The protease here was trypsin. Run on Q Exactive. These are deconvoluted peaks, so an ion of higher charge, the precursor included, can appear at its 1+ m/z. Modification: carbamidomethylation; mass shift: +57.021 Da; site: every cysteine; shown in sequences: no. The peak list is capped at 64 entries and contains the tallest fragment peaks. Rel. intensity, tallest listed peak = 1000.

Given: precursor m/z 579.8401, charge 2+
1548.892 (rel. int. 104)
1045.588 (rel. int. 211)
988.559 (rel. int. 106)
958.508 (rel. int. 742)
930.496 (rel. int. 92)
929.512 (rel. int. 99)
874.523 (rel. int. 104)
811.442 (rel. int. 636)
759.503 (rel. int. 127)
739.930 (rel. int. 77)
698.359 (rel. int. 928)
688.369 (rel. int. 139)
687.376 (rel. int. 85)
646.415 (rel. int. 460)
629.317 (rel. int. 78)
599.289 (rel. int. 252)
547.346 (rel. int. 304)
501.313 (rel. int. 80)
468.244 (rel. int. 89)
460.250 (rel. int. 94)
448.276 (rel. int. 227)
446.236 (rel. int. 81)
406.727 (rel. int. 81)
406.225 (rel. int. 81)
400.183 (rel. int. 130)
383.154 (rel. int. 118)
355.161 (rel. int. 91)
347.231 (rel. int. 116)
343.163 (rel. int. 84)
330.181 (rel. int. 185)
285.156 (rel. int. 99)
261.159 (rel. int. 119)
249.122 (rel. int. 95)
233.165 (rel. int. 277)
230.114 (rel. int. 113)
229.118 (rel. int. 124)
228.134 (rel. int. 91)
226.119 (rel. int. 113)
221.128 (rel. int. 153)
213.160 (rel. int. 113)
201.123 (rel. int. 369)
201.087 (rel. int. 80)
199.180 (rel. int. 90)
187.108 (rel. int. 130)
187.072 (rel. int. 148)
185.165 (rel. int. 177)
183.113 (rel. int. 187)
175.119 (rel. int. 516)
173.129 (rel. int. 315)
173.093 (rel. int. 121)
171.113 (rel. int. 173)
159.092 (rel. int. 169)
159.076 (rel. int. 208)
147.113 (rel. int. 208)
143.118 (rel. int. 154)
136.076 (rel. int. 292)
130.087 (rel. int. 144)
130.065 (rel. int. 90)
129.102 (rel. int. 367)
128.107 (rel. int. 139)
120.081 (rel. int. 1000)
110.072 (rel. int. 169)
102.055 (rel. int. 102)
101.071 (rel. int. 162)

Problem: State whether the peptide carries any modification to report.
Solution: No, there is none to report.

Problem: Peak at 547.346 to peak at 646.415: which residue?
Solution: A residue mass of 99.068, that of valine (V), matches the observed gap of 99.069.

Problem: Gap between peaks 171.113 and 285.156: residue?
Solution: Delta = 114.043; match: asparagine (N) (residue mass 114.043).

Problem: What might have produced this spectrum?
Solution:
* LGNDLVVTSIK 0.99

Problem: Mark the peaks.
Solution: y1 at 147.113, y3 at 347.231, y4 at 448.276, y5 at 547.346, y6 at 646.415, y7 at 759.503, y8 at 874.523, y9 at 988.559, y10 at 1045.588, b2 at 171.113, b3 at 285.156, b4 at 400.183, y1-H2O at 129.102, y1-NH3 at 130.087, b4-NH3 at 383.154, a2 at 143.118, internal NDL at 343.163

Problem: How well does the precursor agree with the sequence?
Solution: From the calculated m/z, 579.8401, an error of +0.1 ppm follows.

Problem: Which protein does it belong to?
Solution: Intraflagellar transport protein 140 (Tb10.61.2260, Q388F5), residues 643 to 653.